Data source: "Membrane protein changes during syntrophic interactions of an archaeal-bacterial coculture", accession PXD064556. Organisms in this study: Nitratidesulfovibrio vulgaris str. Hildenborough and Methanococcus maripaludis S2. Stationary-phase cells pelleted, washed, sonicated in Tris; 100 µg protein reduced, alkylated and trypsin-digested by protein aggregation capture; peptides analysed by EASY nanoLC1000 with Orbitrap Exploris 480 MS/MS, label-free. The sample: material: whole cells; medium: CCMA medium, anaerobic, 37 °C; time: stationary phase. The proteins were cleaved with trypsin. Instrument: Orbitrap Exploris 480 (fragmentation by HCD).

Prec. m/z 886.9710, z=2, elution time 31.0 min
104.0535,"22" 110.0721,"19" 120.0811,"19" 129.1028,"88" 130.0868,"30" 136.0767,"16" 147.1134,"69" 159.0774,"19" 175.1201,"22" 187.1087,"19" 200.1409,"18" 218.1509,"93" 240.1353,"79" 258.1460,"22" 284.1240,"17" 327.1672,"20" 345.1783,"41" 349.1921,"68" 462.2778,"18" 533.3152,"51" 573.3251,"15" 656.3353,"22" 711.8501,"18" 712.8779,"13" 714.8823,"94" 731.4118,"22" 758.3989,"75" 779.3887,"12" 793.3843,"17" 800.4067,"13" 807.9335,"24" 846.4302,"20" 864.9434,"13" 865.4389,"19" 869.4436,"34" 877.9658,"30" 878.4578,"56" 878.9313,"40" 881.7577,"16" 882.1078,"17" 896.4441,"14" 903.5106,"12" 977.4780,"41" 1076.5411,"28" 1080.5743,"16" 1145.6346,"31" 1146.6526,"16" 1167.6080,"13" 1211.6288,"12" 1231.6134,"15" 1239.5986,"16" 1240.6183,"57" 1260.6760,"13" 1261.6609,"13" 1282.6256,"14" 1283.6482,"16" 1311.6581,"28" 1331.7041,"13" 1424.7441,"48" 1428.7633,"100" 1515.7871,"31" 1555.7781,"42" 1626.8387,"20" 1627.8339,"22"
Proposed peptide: GTVSPADLERVDALMAK (99%)
Mods: none
Calculated mass: 1771.9138 Da
Mass error: +7.7 ppm
Explained intensity: 73%
Cleavages seen: 12 of 16
From protein: DUF4139 domain-containing protein (DVU_0631, Q72EE7)
Position in protein: 143-159
Order taken from the database: G1-T2, L8-E9, R10-D12
Labelled peaks: 147.1134 -> y1; 218.1509 -> y2; 349.1921 -> y3; 462.2778 -> y4; 533.3152 -> y5; 903.5106 -> y8; 1145.6346 -> y10; 573.3251 -> y10++; 1260.6760 -> y11; 1331.7041 -> y12; 1428.7633 -> y13; 714.8823 -> y13++; 1515.7871 -> y14; 758.3989 -> y14++; 807.9335 -> y15++; 159.0774 -> b2; 258.1460 -> b3; 345.1783 -> b4; 1240.6183 -> b12; 1311.6581 -> b13; 656.3353 -> b13++; 1424.7441 -> b14; 712.8779 -> b14++; 1555.7781 -> b15; 1626.8387 -> b16; 129.1028 -> y1-H2O; 130.0868 -> y1-NH3; 200.1409 -> y2-H2O; 240.1353 -> b3-H2O; 327.1672 -> b4-H2O; 877.9658 -> prec-H2O++; 878.4578 -> prec-NH3++; 187.1087 -> int(VS); 284.1240 -> int(PAD); 104.0535 -> immonium M; 1627.8339 -> b16 M+1